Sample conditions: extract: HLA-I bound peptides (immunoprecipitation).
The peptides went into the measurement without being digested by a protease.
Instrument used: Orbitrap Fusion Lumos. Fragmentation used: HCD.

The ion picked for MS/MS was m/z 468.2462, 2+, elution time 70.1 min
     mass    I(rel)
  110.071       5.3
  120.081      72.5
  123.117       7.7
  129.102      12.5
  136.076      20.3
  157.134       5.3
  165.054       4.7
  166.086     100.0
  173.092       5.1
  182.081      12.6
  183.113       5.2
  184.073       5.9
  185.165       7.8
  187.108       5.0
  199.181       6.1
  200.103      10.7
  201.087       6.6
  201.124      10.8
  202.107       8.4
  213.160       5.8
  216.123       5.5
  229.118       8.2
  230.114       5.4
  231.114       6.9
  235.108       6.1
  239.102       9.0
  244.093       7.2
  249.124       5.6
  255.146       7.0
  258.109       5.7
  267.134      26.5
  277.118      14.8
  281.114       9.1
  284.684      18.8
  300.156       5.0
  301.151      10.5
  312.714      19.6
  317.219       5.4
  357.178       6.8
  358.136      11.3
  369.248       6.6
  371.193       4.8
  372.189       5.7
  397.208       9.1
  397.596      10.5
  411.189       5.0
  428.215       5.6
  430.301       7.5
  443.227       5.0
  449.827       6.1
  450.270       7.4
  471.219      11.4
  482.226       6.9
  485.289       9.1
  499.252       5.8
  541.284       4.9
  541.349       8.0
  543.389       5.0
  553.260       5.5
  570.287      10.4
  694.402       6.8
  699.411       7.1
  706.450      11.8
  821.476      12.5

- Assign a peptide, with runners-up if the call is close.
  {"AQLDAAVTF": "99%"}

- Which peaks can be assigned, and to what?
  120.081 (imm. F); 166.086 (y1); 200.103 (b2); 249.124 (y2-H2O); 258.109 (int. DAA); 267.134 (y2); 300.156 (int. LDA); 357.178 (int. QLD); 371.193 (int. LDAA); 411.189 (b4-NH3); 428.215 (b4); 482.226 (b5-NH3); 499.252 (b5); 553.260 (b6-NH3); 570.287 (b6)

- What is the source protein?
  Arylsulfatase A (ARSA, P15289), residues 464 to 472.